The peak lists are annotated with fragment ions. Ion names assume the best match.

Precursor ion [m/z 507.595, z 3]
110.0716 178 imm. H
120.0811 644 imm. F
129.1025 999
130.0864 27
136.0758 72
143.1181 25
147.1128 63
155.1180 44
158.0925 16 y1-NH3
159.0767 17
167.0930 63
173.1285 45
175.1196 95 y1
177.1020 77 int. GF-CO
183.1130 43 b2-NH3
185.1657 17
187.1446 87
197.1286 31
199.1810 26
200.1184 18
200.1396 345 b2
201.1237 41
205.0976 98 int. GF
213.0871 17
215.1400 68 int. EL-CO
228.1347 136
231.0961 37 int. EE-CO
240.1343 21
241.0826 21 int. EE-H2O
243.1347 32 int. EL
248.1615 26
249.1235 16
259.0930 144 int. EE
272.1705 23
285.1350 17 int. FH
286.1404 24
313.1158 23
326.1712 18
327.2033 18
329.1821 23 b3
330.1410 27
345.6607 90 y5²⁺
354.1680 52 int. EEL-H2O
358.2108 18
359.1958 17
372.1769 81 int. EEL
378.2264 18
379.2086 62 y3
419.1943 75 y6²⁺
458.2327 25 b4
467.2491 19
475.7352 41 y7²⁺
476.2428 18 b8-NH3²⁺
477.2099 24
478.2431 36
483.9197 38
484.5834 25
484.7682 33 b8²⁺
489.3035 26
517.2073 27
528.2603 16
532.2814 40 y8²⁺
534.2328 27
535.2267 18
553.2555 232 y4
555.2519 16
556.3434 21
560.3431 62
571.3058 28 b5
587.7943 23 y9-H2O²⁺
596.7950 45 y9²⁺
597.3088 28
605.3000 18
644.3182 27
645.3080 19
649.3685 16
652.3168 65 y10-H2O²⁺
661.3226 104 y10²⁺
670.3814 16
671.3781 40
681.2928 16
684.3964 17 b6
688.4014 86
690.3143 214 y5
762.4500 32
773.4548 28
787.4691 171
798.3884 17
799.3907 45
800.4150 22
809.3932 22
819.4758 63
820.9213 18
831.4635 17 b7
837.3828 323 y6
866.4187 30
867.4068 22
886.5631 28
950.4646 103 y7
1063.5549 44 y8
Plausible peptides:
1. AKEELIFHC(pam)GFR [fairly confident, 90%]
PTMs: propionamide on C9 | Elemental formula: C69H105N19O18S | Source protein: Pre-rRNA-processing protein TSR1 homolog (TSR1, Q2NL82) | Taxon: Homo sapiens | Measured neutral mass: 1519.763 Da

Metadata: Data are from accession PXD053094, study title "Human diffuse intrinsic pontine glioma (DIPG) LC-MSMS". The biological material was derived from Homo sapiens. The sample: material: anti-Flag immunoprecipitate from whole-cell lysate; extract: Flag affinity pull-down, SDS-PAGE gel bands. The peptides come from proteins digested with trypsin. Fragment spectra were generated by HCD and measured on Q Exactive HF.